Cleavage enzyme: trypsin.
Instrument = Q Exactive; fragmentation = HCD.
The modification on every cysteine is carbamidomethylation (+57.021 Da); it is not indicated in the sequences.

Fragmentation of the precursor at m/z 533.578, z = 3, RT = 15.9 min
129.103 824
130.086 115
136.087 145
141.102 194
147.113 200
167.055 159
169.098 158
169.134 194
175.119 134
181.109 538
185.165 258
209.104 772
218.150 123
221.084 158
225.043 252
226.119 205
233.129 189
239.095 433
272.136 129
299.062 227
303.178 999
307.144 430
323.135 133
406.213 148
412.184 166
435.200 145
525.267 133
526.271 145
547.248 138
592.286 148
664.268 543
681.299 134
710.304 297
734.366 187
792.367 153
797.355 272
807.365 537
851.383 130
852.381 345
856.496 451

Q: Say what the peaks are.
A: 175.119 -> y1 +R, 303.178 -> y2 +Q, 547.248 -> y4 +ED, 710.304 -> y5 +Y, 807.365 -> y6 +P, 272.136 -> b2 +RD, 435.200 -> b3 +Y, 664.268 -> b5 +ND, 792.367 -> b6 +K

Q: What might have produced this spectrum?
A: RDYNDKPYEDQR
Probability correct: 99%
Other candidates: n/a

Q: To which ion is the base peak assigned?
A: m/z 303.178 is assigned as y2, that is, the last 2 residues (QR), charge 1+.

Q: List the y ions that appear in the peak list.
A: y1, y2, y4, y5 and y6.

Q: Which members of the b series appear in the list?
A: b2, b3, b5 and b6.

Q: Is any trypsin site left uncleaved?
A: 1, after R1.